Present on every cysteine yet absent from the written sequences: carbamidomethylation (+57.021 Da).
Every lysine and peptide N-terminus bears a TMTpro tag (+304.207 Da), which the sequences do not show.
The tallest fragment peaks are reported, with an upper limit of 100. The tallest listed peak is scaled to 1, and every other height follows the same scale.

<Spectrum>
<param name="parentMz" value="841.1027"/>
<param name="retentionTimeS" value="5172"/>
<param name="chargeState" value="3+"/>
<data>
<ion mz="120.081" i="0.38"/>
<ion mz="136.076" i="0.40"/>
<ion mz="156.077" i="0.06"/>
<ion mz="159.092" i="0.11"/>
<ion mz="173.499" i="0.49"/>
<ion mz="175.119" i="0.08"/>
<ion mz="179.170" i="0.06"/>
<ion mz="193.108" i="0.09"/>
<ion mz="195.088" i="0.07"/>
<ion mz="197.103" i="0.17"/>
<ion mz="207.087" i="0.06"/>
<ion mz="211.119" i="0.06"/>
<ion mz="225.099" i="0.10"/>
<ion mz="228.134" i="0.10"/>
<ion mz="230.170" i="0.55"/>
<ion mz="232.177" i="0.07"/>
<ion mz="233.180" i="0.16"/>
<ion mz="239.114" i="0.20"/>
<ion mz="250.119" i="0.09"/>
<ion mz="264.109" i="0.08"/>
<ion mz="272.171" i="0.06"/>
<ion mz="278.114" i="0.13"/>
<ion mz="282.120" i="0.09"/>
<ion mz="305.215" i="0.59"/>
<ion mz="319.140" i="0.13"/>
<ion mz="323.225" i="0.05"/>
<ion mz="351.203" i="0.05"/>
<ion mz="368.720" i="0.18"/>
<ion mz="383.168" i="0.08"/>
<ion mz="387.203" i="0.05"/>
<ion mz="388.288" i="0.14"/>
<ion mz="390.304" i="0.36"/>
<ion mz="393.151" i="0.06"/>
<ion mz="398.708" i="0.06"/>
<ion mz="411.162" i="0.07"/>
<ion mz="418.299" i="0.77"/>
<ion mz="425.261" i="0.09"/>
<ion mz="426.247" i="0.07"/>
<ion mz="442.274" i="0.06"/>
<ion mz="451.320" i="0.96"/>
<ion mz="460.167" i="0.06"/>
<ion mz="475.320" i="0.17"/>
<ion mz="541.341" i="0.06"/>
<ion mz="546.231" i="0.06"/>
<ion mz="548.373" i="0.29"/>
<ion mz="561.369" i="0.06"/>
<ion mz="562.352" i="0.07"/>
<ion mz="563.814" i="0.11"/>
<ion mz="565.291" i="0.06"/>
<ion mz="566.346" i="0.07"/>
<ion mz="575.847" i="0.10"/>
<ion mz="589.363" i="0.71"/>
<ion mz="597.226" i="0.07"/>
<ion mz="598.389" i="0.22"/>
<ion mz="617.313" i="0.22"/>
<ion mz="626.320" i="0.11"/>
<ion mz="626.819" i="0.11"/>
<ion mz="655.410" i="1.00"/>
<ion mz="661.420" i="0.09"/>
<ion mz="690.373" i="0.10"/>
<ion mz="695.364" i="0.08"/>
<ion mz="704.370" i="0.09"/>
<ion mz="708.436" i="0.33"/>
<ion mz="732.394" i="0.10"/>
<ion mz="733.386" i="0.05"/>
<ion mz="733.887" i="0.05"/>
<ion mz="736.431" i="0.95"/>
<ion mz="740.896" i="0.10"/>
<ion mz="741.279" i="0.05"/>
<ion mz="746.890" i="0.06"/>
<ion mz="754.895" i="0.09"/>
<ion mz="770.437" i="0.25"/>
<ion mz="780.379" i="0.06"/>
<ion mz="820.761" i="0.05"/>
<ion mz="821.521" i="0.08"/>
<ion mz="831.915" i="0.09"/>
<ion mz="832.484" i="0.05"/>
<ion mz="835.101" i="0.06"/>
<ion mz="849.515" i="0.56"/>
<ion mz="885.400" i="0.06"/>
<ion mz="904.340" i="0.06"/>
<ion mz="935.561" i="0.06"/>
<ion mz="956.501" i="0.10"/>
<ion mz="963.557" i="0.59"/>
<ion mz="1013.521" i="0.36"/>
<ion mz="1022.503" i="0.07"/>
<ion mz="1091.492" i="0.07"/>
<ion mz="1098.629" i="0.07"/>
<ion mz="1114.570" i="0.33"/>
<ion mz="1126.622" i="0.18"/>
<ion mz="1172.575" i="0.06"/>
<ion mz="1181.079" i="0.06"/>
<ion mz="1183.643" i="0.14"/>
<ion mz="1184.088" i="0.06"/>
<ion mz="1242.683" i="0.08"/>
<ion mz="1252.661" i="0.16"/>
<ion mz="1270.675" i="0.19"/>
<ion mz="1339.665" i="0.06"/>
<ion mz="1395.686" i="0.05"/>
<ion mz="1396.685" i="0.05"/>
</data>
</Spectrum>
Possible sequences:
1. IGNFLNYGSHTGDADGFK [0.99]
Chemical formula: C101[13C]14H171N25[15N]4O34
Precursor mass error: -1.3 ppm
Precursor neutral mass: 2520.286 Da
Residues whose order the peaks leave open: D13-A14
Peak labels:
655.410 → y(3)
451.320 → y(1)
736.431 → b(4)
418.299 → b(1)
589.363 → b(3)
305.215 → whole tag
963.557 → b(6)
849.515 → b(5)
136.076 → immonium Y
120.081 → immonium F
1013.521 → y(7)
390.304 → a(1)
708.436 → a(4)
1114.570 → y(8)
770.437 → y(4)
617.313 → y(9)-H2O++
598.389 → y(2)
239.114 → int(HT)
1270.675 → b(9)
1126.622 → b(7)
475.320 → b(2)
197.103 → int(SH-CO)
1252.661 → b(9)-H2O
1183.643 → b(8)
278.114 → int(NY)
319.140 → int(GNF)
626.819 → y(9)++ 13C
626.320 → y(9)++
956.501 → y(6)
225.099 → int(SH)
228.134 → int(LN)
831.915 → b(13)-H2O++
250.119 → int(NY-CO)
754.895 → b(11)++
282.120 → int(GSH)
704.370 → b(10)++
695.364 → b(10)-H2O++
264.109 → int(GSH-H2O)
821.521 → a(5)
1242.683 → a(9)
383.168 → int(GSHT)
1098.629 → a(7)
411.162 → int(HTGD)
835.101 → p-H2O+++
211.119 → int(HT-CO)
561.369 → a(3)
935.561 → a(6)
207.087 → int(SH-H2O)
1396.685 → y(11) 13C
832.484 → b(5)-NH3
1395.686 → y(11)

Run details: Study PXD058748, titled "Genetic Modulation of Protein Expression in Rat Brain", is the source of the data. Sample species: Rattus norvegicus. Cleavage enzyme: trypsin. The spectra come from Orbitrap Fusion, and fragmentation was by HCD.